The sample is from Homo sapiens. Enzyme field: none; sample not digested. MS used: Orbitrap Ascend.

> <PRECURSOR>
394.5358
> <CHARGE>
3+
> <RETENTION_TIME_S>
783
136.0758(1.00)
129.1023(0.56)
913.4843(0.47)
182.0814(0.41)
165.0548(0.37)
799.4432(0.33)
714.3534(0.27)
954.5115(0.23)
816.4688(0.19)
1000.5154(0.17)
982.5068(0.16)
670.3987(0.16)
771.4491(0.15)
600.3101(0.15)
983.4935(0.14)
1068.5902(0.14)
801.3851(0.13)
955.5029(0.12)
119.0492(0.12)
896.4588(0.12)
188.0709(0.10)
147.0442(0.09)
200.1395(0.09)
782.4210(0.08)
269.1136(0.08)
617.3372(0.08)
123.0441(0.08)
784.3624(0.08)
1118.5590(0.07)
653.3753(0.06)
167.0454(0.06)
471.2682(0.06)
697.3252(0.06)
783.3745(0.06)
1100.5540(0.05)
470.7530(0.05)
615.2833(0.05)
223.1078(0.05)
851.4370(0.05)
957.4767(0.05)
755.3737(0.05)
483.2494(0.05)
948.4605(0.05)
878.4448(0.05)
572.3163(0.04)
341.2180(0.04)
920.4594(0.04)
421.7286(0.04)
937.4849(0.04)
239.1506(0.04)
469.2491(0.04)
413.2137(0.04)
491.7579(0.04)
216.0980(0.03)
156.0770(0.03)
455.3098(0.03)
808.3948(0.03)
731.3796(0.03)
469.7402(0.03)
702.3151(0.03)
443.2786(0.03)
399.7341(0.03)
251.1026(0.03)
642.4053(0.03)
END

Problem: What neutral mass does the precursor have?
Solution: 1180.586 Da, i.e. (m/z − 1.00728) × 3.

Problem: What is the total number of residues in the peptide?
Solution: Residues: 10.

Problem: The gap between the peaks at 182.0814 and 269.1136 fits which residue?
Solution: Delta = 87.0322; match: serine (S) (residue mass 87.0320).

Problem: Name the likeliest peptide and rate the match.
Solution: {"AKVRSQENSY": "secure"}

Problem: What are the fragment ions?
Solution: 136.0758 immonium Y; 182.0814 y1; 200.1395 b2; 216.0980 int(SQ); 251.1026 y2-H2O; 269.1136 y2; 455.3098 b4; 471.2682 int(VRSQ); 491.7579 b9-H2O^2; 642.4053 a6; 653.3753 b6-NH3; 670.3987 b6; 771.4491 a7; 782.4210 b7-NH3; 799.4432 b7; 896.4588 b8-NH3; 913.4843 b8; 982.5068 b9-H2O; 983.4935 b9-NH3; 1000.5154 b9

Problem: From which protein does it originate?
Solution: Laminin subunit gamma-2 (LAMC2, Q13753), residues 682 to 691.